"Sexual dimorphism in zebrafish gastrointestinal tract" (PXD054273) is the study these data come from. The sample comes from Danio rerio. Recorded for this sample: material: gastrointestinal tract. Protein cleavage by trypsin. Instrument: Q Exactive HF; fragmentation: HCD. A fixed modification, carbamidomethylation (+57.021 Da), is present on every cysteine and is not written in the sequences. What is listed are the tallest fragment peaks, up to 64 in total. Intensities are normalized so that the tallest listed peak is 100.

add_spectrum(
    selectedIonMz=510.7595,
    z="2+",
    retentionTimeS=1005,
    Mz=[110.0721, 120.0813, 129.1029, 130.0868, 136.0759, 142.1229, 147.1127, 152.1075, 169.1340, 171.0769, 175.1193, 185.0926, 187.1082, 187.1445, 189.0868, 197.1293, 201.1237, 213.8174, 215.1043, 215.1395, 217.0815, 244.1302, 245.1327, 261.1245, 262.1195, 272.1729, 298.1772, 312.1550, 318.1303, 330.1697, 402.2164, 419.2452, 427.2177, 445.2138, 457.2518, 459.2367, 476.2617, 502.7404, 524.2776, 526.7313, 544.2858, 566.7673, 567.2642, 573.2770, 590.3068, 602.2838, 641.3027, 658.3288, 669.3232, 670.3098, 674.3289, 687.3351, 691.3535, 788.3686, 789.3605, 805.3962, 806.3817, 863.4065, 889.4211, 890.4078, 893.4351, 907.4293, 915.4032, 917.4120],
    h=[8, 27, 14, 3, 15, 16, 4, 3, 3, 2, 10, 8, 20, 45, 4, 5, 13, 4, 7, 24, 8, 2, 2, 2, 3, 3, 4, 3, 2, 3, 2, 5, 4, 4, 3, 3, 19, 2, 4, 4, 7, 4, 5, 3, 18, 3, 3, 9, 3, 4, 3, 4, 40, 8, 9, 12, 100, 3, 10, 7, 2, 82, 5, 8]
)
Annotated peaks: 175.1193 y1 +R; 419.2452 y3 +PF; 476.2617 y4 +G; 590.3068 y5 +N; 691.3535 y6 +T; 806.3817 y7 +D; 907.4293 y8 +T; 215.1395 b2 +IT; 330.1697 b3 +D; 602.2838 b6 +TNG; 402.2164 y3-NH3; 459.2367 y4-NH3; 573.2770 y5-NH3; 674.3289 y6-NH3; 788.3686 y7-H2O; 789.3605 y7-NH3; 889.4211 y8-H2O; 890.4078 y8-NH3; 445.2138 y8-H2O²⁺; 197.1293 b2-H2O; 312.1550 b3-H2O; 187.1445 a2; 189.0868 int TD-CO; 217.0815 int TD; 318.1303 int TDT; 120.0813 imm. F
Peptide: ITDTNGPFR
Estimated probability: 99%
Alternatives: none close
Modified residues: none | Bond coverage: 7 of 8 | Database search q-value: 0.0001 | Order not shown by the fragments: P7-F8